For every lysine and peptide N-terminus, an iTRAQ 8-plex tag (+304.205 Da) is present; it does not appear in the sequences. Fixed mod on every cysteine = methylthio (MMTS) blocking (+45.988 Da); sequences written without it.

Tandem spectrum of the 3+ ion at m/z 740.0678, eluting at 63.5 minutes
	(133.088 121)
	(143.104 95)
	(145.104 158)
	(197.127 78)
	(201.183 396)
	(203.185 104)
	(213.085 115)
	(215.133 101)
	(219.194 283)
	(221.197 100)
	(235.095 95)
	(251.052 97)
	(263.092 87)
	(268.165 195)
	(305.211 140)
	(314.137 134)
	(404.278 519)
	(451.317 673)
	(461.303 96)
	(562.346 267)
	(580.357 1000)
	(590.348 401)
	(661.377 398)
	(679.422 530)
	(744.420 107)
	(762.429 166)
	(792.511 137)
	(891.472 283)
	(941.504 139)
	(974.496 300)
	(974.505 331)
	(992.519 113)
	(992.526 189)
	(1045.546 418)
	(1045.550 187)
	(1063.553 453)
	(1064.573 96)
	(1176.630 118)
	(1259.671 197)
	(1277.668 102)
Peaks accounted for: 580.36 y_2, 451.32 y_1, 679.42 y_3, 404.28 b_1, 1063.55 b_8, 1045.55 b_8-H2O, 590.35 b_3, 661.38 b_4, 974.51 b_7-H2O, 891.47 b_6, 562.35 a_3, 1259.67 b_10-H2O, 762.43 b_5, 305.21 whole tag, 941.50 y_5, 792.51 y_4, 1176.63 b_9, 992.52 b_7, 744.42 b_5-H2O, 1277.67 b_10, 251.05 internal-TC, 461.30 b_2
Assignment: VGEATETALTCLVEK 99%
Elemental formula: C81[13C]14H164N22[15N]2O31S2
Monoisotopic mass: 2217.1846 Da
Neutral mass: 2217.182 Da
Stretches of unproven order: none

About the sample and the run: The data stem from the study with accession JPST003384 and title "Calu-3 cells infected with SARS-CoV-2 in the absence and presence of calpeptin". The sample is from Homo sapiens. Sample details: strain: Calu-3; material: cells. Enzyme used for proteolysis: trypsin. Instrument of acquisition: TripleTOF 5600.